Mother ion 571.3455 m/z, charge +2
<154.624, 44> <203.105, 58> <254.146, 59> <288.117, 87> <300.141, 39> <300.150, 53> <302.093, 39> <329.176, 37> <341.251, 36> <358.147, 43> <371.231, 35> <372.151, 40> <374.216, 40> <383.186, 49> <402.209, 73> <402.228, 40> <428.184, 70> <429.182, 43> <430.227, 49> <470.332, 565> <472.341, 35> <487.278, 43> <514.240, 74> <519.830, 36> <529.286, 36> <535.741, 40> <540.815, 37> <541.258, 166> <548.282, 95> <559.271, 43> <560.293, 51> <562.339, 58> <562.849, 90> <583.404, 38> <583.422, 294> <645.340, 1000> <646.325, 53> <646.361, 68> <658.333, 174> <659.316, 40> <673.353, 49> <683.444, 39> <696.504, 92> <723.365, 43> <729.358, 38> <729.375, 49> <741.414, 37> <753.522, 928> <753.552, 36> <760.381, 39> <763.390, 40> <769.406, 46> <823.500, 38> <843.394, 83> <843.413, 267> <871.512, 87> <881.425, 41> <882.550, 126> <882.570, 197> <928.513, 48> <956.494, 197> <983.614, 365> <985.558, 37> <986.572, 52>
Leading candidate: SATEGIIPLLK
Certainty: 0.99
Modifications: none; Molecular formula: C52H92N12O16; Calculated monoisotopic mass: 1140.6754 Da; Explained intensity: 42%; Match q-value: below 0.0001; Neutral mass: 1140.676 Da
Fragment assignments:
753.522 y7
470.332 y4
983.614 y9
583.422 y5
882.570 y8
541.258 b6-H2O
696.504 y6
288.117 internal TEG
428.184 b5-H2O
562.339 p-H2O^2
769.406 b8
559.271 b6
741.414 a8

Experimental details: The biological material was derived from Chryseobacterium nematophagum. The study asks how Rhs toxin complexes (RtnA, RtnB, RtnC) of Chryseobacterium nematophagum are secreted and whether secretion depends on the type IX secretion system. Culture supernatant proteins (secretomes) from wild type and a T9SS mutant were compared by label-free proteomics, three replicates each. Sample conditions: material: culture supernatant (secreted proteins); genotype: wild type; time: overnight culture; extract: TCA precipitation. Proteolysis: trypsin. The spectra were recorded on timsTOF HT.